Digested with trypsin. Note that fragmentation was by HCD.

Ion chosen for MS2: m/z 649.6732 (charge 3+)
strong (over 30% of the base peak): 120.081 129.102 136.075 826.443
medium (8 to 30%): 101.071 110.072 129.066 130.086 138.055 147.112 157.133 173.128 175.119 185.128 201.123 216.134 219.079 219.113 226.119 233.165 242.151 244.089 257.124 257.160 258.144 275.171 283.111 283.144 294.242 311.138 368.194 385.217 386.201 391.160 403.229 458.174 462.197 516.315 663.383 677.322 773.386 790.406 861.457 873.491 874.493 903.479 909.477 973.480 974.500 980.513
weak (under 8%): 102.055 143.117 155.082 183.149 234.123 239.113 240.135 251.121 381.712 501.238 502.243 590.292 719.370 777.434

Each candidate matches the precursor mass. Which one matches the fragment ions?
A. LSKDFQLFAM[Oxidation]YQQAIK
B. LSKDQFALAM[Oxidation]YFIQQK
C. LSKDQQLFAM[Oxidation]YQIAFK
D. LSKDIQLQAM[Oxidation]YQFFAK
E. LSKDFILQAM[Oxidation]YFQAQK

The answer is B.

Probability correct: 0.99
Explained peaks:
imm(Q) 101.071
imm(F) 120.081
y1-H2O 129.102
y1-NH3 130.086
imm(Y) 136.075
y1 147.112
internal-AL-CO 157.133
a2 173.128
internal-AL 185.128
b2 201.123
internal-SK 216.134
internal-AM[Oxidation] 219.079
internal-FA 219.113
internal-IQ 242.151
internal-QQ 257.124
y2-H2O 257.160
y2-NH3 258.144
y2 275.171
internal-YF-CO 283.144
internal-YF 311.138
y3-H2O 385.217
y3-NH3 386.201
internal-DQF 391.160
y3 403.229
internal-M[Oxidation]YF 458.174
internal-DQFA 462.197
y4 516.315
y5 663.383
b6 719.370
b7-NH3 773.386
b7 790.406
y6 826.443
y7-CH4SO 909.477
y7 973.480
y8-CH4SO 980.513